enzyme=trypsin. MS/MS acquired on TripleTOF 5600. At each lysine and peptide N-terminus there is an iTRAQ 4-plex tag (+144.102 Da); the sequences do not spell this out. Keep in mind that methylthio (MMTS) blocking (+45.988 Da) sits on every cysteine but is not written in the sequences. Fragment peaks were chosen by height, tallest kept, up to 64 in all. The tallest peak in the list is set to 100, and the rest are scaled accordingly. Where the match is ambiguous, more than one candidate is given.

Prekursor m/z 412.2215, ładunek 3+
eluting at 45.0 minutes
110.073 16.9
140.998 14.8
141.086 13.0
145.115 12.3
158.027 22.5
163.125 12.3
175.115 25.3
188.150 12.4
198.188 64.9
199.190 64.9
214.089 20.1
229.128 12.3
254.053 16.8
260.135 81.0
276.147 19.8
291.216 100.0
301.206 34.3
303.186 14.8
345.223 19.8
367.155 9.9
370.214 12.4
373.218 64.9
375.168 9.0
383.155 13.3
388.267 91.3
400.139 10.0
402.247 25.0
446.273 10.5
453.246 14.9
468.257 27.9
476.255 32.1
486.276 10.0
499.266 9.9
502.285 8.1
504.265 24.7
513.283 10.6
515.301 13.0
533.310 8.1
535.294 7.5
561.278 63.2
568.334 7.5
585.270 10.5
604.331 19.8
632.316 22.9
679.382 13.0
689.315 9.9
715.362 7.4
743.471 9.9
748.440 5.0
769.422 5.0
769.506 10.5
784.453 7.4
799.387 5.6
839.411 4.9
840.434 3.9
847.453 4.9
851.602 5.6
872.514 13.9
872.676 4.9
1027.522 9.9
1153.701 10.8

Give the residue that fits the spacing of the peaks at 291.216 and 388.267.
The gap is 97.051, which matches proline (P), residue mass 97.053.

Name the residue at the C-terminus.
Lysine [K].

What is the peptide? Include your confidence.
DLMGATNPK
Estimated confidence: 0.99

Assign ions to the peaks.
260.14 [b1], 291.22 [y1], 345.22 [a2], 373.22 [b2], 388.27 [y2], 504.27 [b3], 561.28 [b4], 632.32 [b5], 715.36 [b6-H2O]